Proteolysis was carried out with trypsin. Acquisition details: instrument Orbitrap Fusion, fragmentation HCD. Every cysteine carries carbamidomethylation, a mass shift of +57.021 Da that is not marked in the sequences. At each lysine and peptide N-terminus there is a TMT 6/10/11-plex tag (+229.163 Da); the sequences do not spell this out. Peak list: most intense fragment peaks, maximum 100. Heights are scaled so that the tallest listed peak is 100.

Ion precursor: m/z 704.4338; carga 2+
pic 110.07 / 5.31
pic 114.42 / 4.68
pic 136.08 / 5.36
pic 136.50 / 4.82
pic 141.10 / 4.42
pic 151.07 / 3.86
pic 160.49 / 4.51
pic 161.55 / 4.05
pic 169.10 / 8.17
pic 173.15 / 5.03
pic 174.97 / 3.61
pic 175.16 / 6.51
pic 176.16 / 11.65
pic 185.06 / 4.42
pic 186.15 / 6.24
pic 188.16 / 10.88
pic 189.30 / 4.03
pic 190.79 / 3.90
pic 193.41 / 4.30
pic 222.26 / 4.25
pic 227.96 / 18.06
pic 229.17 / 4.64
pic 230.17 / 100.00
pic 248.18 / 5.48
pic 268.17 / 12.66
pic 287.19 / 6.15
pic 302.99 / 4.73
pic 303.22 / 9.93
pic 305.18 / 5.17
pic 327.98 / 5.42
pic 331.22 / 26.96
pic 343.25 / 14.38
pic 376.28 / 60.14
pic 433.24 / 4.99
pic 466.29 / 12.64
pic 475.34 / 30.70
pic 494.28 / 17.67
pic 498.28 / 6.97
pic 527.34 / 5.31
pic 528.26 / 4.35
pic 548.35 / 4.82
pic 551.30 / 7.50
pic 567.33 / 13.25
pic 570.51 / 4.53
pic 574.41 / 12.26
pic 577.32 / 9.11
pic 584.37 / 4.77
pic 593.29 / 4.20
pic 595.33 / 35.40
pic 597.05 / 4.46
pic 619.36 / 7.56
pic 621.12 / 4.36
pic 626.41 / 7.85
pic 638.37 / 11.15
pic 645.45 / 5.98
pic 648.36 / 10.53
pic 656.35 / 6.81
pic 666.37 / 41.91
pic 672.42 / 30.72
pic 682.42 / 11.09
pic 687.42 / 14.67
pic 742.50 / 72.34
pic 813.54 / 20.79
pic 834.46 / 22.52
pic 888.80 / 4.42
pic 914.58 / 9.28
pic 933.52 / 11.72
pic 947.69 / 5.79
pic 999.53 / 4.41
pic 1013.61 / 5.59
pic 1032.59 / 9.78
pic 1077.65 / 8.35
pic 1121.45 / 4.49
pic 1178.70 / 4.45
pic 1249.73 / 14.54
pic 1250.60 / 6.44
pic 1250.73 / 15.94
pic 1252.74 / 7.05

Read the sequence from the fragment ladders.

The precursor ion (m/z 704.4338, charge 2+) has a neutral mass of 1406.853 Da.

y ladder from the C-terminus, baseline water + proton = 19.018:
y1 376.28: +357.26 = K(+229.16)
y2 475.34: +99.06 = V
y3 574.41: +99.07 = V
y4 645.45: +71.04 = A
y5 742.50: +97.05 = P
y6 813.54: +71.04 = A
y7 914.58: +101.04 = T
y8 1077.65: +163.07 = Y
Delta mass, final y ion to intact peptide (MH+): 330.21 = T with the terminal +229.16

b ions: N-terminus first, starting mass one proton (1.007):
b1 331.22: +330.21 = T with the terminal +229.16
b2 494.28: +163.06 = Y
b3 595.33: +101.05 = T
b4 666.37: +71.04 = A
b6 834.46: +168.09 = a mass that would fit A + P
b7 933.52: +99.06 = V
b8 1032.59: +99.07 = V
How far from the last b ion to MH+ minus water? 357.26 = K(+229.16)

The spectrum is assigned to TYTAPAVVK, calculated mass 1406.854 Da.

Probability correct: 0.99
Interpreted peaks:
Y immonium: 136.08
internal AP-CO: 141.10
internal AP: 169.10
cleaved tag: 230.17
internal PAV: 268.17
a1: 303.22
b1: 331.22
y1: 376.28
a2: 466.29
y2: 475.34
b2: 494.28
a3: 567.33
y3: 574.41
b3-H2O: 577.32
b3: 595.33
a4: 638.37
y4: 645.45
b4-H2O: 648.36
b4: 666.37
y5: 742.50
y6: 813.54
b6: 834.46
y7: 914.58
b7: 933.52
b8: 1032.59
y8: 1077.65